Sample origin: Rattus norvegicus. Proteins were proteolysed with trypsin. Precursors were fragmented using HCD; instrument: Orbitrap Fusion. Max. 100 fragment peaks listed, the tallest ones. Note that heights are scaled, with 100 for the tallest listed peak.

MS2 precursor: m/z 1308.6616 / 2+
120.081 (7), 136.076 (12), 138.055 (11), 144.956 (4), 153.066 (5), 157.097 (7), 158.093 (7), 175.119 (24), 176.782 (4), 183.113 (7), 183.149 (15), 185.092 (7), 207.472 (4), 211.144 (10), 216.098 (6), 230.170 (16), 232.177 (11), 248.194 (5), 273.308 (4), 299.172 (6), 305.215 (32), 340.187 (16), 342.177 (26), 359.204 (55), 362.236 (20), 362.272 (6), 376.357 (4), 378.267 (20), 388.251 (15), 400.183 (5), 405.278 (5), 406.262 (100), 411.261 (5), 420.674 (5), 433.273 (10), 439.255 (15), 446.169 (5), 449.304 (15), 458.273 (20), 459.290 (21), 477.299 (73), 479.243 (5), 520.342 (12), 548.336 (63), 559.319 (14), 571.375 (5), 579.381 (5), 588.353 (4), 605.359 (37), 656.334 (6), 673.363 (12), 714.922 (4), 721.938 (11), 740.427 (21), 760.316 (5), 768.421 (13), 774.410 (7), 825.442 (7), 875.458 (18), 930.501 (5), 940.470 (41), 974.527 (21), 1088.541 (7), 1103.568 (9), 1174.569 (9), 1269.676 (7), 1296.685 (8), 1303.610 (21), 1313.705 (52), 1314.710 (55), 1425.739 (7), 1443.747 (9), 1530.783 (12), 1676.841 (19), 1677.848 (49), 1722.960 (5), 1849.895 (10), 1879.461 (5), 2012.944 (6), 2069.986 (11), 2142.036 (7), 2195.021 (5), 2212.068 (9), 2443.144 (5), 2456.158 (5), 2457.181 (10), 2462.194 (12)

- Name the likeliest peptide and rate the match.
  (tmtpro)-TAAGYGDFSEPLEVTTNTVPSR 99%

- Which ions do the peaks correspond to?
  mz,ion
406.262,b1
477.299,b2
548.336,b3
1314.710,y12 isotope
359.204,y3
1313.705,y12
940.470,b7
605.359,b4
305.215,whole tag
342.177,y3-NH3
175.119,y1
1303.610,b10
740.427,a5
459.290,b2-H2O
974.527,y9
458.273,y4
378.267,a1
1676.841,y15
875.458,y8
340.187,internal-EPL
439.255,internal-PLEV
449.304,a2
183.149,internal-PL-CO
559.319,y5
768.421,b5
136.076,immonium Y
673.363,y6
520.342,a3
211.144,internal-PL
1103.568,y10
1174.569,b9
1296.685,y12-NH3
825.442,b6
2142.036,b18-NH3
158.093,y1-NH3
774.410,y7
185.092,internal-PS
157.097,internal-PS-CO
120.081,immonium F
216.098,internal-TN
656.334,y6-NH3

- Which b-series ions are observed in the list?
  b1, b2, b3, b4, b5, b6, b7, b9 and b10.

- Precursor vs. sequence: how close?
  Calculated m/z: 1308.6593; error: +1.8 ppm.